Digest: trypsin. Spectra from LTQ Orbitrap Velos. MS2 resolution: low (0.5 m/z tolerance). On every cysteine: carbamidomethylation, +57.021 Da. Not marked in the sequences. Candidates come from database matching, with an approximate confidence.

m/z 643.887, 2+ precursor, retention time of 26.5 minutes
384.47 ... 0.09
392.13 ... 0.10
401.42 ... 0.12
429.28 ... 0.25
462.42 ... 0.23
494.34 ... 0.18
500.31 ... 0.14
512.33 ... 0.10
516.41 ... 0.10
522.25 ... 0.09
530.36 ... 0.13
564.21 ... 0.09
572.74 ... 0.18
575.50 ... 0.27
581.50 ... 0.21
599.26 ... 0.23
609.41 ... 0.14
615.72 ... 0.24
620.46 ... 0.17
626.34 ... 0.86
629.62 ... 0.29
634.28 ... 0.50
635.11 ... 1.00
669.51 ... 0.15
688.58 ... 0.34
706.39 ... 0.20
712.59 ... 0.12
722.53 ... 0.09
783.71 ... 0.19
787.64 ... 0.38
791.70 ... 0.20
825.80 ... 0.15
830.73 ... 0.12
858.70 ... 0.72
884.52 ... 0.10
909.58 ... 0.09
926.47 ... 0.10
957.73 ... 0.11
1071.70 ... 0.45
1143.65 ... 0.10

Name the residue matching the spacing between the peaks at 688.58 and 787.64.
The spacing comes out at 99.06. That corresponds to valine (V), residue mass 99.07.

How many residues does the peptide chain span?
12 residues.

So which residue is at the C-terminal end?
Lysine, written K.

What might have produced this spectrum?
SQNVAVLLTTLK - almost certain, 99%

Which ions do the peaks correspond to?
- 429.28: b4+
- 462.42: y4+
- 500.31: b5+
- 575.50: y5+
- 581.50: b6-H2O+
- 635.11: prec-H2O++
- 688.58: y6+
- 712.59: b7+
- 787.64: y7+
- 858.70: y8+
- 909.58: b9-NH3+
- 957.73: y9+
- 1071.70: y10+

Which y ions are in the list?
y4, y5, y6, y7, y8, y9 and y10.